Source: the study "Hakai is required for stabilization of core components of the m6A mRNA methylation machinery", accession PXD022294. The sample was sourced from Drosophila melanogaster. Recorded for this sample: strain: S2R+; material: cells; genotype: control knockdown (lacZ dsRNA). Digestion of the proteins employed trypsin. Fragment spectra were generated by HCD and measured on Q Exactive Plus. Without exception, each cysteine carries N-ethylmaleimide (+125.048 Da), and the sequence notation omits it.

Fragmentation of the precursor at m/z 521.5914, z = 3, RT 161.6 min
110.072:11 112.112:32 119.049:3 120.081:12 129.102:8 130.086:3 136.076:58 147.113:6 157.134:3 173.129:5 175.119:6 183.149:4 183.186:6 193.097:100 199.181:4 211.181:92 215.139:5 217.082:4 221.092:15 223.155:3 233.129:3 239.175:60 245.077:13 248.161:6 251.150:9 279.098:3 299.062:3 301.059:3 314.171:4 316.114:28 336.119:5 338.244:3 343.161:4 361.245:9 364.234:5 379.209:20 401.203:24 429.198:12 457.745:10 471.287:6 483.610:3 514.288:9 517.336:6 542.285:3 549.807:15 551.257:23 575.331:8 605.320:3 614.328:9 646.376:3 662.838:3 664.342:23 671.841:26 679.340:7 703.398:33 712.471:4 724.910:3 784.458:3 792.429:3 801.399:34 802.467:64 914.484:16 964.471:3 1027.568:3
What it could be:
- GYDEAIIHLGDFGR | secure
Calculated mass: 1561.7525 Da | Bonds covered: 10 of 13 | Taxon: Drosophila melanogaster | Measured neutral mass: 1561.752 Da
Peak annotations:
110.072 11 immonium H
112.112 32 n/a
119.049 3 n/a
120.081 12 immonium F
129.102 8 n/a
130.086 3 n/a
136.076 58 immonium Y
147.113 6 n/a
157.134 3 n/a
173.129 5 n/a
175.119 6 y(1)
183.149 4 n/a
183.186 6 n/a
193.097 100 a(2)
199.181 4 n/a
211.181 92 n/a
215.139 5 n/a
217.082 4 int(DE-CO)
221.092 15 b(2)
223.155 3 int(IH-CO)
233.129 3 n/a
239.175 60 n/a
245.077 13 int(DE)
248.161 6 n/a
251.150 9 int(IH)
279.098 3 int(YD)
299.062 3 n/a
301.059 3 n/a
314.171 4 int(EAI)
316.114 28 int(DEA)
336.119 5 b(3)
338.244 3 n/a
343.161 4 n/a
361.245 9 n/a
364.234 5 int(IIH)
379.209 20 y(3)
401.203 24 y(7)++
429.198 12 int(DEAI)
457.745 10 y(8)++
471.287 6 n/a
483.610 3 n/a
514.288 9 y(9)++
517.336 6 n/a
542.285 3 n/a
549.807 15 y(10)++
551.257 23 y(5)
575.331 8 n/a
605.320 3 y(11)-H2O++
614.328 9 y(11)++
646.376 3 n/a
662.838 3 y(12)-H2O++
664.342 23 y(6)
671.841 26 y(12)++
679.340 7 n/a
703.398 33 n/a
712.471 4 n/a
724.910 3 n/a
784.458 3 n/a
792.429 3 n/a
801.399 34 y(7)
802.467 64 n/a
914.484 16 y(8)
964.471 3 n/a
1027.568 3 y(9)